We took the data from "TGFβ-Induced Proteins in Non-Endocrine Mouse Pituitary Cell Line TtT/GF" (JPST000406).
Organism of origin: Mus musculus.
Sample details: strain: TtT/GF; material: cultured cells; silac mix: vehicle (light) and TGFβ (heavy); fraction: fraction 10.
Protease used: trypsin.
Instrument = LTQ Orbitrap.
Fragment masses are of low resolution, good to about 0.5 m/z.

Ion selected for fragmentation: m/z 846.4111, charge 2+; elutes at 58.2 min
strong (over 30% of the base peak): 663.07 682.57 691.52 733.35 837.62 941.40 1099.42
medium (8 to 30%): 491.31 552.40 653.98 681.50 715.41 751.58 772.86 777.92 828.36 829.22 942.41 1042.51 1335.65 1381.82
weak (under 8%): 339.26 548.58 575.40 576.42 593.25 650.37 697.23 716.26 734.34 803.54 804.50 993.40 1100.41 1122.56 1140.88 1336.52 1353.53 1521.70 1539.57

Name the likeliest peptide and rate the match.
FYGPQGTPYEGGVWK[+6.0201]
Chance of being right: 99%

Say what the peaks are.
y2 339.26, y5 552.40, y6 681.50, y8 941.40, y9 1042.51, y10 1099.42, y12^2 663.07, y13 1381.82, y13^2 691.52, y14^2 772.86, b5 593.25, b6 650.37, b7 751.58, b13 1353.53, b14 1539.57, y12-H2O^2 653.98, y13-H2O^2 682.57, b5-H2O 575.40, b7-H2O 733.35, b9-H2O 993.40, b10-H2O 1122.56, b13-H2O 1335.65, b14-H2O 1521.70, prec-H2O^2 837.62, y8+i 942.41, y10+i 1100.41

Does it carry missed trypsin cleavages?
None were missed.

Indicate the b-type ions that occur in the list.
b5, b6, b7, b13 and b14.